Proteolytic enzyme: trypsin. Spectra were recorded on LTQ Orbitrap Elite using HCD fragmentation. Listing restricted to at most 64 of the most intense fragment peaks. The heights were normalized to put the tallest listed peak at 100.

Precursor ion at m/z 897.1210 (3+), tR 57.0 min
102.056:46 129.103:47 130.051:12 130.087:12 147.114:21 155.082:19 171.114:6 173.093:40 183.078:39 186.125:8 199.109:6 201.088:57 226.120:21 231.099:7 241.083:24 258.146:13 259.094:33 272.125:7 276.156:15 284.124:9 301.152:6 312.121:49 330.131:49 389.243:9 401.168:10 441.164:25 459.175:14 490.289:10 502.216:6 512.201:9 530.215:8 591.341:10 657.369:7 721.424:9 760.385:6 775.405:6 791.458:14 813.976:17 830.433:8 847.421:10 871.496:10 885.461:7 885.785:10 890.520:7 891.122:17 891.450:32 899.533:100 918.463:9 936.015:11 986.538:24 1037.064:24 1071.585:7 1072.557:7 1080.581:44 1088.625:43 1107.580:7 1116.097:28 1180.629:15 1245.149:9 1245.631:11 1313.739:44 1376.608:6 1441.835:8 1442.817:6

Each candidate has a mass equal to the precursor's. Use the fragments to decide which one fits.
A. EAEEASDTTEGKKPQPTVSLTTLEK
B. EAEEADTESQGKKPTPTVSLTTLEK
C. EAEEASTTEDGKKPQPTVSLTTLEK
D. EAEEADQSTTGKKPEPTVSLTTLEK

C, that is, EAEEASTTEDGKKPQPTVSLTTLEK.

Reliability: 0.99
Peaks accounted for: 147.11 y1 +K, 276.16 y2 +E, 389.24 y3 +L, 490.29 y4 +T, 591.34 y5 +T, 791.46 y7 +SL, 890.52 y8 +V, 1088.63 y10 +PT, 1313.74 y12 +PQ, 657.37 y12²⁺, 1441.84 y13 +K, 721.42 y13²⁺, 813.98 y15²⁺ +GK, 871.50 y16²⁺ +D, 936.02 y17²⁺ +E, 986.54 y18²⁺ +T, 1037.06 y19²⁺ +T, 1080.58 y20²⁺ +S, 1116.10 y21²⁺ +A, 1180.63 y22²⁺ +E, 1245.15 y23²⁺ +E, 830.43 y23³⁺, 201.09 b2 +EA, 330.13 b3 +E, 459.18 b4 +E, 530.22 b5 +A, 129.10 y1-H2O, 130.09 y1-NH3, 258.15 y2-H2O, 1107.58 y21-NH3²⁺, 183.08 b2-H2O, 312.12 b3-H2O, 441.16 b4-H2O, 512.20 b5-H2O, 102.06 a1, 173.09 a2, 502.22 a5, 891.12 parent-H2O³⁺, 891.45 parent-NH3³⁺, 171.11 int. PT-CO, 186.13 int. GK, 199.11 int. PT, 226.12 int. PQ, 231.10 int. TE, 241.08 int. EE-H2O, 259.09 int. EE, 301.15 int. DGK, 401.17 int. AEEA